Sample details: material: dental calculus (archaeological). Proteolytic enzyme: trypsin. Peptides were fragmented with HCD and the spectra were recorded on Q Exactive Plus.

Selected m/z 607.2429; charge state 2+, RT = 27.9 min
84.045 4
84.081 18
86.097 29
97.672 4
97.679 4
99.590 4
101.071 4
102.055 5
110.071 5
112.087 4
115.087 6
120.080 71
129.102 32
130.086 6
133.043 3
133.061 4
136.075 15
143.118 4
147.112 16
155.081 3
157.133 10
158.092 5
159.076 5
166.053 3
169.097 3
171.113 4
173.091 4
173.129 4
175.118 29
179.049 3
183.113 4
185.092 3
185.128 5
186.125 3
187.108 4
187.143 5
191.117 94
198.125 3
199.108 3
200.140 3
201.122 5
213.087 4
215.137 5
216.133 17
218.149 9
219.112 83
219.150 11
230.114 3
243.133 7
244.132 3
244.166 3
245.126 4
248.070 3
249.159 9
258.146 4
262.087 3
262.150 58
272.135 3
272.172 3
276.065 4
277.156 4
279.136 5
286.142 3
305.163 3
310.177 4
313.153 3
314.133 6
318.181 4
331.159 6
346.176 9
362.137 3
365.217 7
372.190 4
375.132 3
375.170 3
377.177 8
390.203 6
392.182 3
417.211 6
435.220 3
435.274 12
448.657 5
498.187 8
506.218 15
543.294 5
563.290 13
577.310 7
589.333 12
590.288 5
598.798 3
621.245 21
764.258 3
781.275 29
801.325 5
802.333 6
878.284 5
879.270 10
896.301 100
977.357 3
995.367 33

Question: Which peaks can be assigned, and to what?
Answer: 175.118 [y1]; 262.150 [y2]; 377.177 [y3]; 506.218 [y4]; 621.245 [y5]; 781.275 [y6]; 896.301 [y7]; 448.657 [y7(2+)]; 995.367 [y8]; 498.187 [y8(2+)]; 219.112 [b2]; 318.181 [b3]; 158.092 [y1-17]; 245.126 [y2-17]; 878.284 [y7-18]; 879.270 [y7-17]; 977.357 [y8-18]; 191.117 [a2]; 248.070 [int(N[+0.9840]C[+57.0215]-28)]; 276.065 [int(N[+0.9840]C[+57.0215])]; 375.132 [int(VN[+0.9840]C[+57.0215])]; 84.045 [imm. E-18]; 102.055 [imm. E]; 112.087 [imm. R-17]; 120.080 [imm. F]; 133.043 [imm. C(cam)]

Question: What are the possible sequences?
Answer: AFVN[+0.9840]C[+57.0215]DEN[+0.9840]SR
Confidence: very strong

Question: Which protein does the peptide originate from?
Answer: Polymeric immunoglobulin receptor (PIGR, P01833), residues 516 to 525.